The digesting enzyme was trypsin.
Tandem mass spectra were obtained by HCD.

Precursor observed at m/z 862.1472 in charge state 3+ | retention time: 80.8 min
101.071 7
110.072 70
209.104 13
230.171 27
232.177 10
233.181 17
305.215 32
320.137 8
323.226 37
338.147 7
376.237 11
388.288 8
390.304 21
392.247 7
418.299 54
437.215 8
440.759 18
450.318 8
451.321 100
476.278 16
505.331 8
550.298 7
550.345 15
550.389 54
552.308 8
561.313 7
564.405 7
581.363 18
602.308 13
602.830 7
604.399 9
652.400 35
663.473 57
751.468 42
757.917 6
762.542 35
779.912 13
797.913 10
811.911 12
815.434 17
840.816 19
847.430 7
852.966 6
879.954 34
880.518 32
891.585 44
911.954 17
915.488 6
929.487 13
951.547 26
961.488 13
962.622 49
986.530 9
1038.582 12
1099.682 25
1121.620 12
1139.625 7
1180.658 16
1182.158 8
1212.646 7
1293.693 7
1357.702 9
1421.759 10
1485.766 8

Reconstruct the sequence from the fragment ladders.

The precursor ion at m/z 862.1472 carries charge 3+, so its neutral mass is 2583.420 Da.

Reading the y ions from the C-terminus, with water plus a proton (19.018) as the start:
y1 451.321: +432.303 = K(+304.21)
y2 550.389: +99.068 = V
y3 663.473: +113.084 = L/I
y4 762.542: +99.069 = V
y5 891.585: +129.043 = E
y6 962.622: +71.037 = A
y7 1099.682: +137.060 = H
How far from the last y ion to MH+? 1484.75 = an unassigned stretch

The b ladder begins at 1.007 (a proton) and is read from the N-terminus:
b1 418.299: +417.292 = L/I with the terminal +304.21
b2 581.363: +163.064 = Y
b3 652.400: +71.037 = A
b4 751.468: +99.068 = V
b5 880.518: +129.050 = E
b6 951.547: +71.029 = A
b7 1038.582: +87.035 = S
b8 1139.625: +101.043 = T
b10 1357.702: +218.077 = perhaps A + M(+15.99), or M + S (order unknown)
b11 1485.766: +128.064 = Q

Sequence with mass gaps: [TMTpro]-LYAVEAST[gap 218.077]QHAEVLVK[TMTpro]. L = Leu or Ile.

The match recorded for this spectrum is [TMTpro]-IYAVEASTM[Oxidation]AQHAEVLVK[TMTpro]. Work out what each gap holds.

M[Oxidation]A accounts for the 218.077 gap (calc. 218.073).
Whole peptide: calculated 2583.423 Da, measured 2583.420.

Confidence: firm
Matched peaks: {"y1": 451.32, "imm(H)": 110.07, "y3": 663.47, "b1": 418.30, "y2": 550.39, "y6": 962.62, "y5": 891.59, "b4": 751.47, "y4": 762.54, "b3": 652.40, "b5": 880.52, "cleaved tag": 305.22, "b6": 951.55, "y7": 1099.68, "a1": 390.30, "parent-CH4SO^3": 840.82, "b2": 581.36, "b14^2": 911.95, "y7^2": 550.35, "internal HA": 209.10, "b15^2": 961.49, "b7": 1038.58, "b12^2": 811.91, "b8-H2O": 1121.62, "b11-CH4SO": 1421.76, "b10": 1357.70, "b11": 1485.77, "internal HAE-H2O": 320.14, "internal HAEV": 437.22, "b8": 1139.63, "imm(Q)": 101.07, "internal HAE": 338.15, "b13^2": 847.43, "y13^2": 852.97}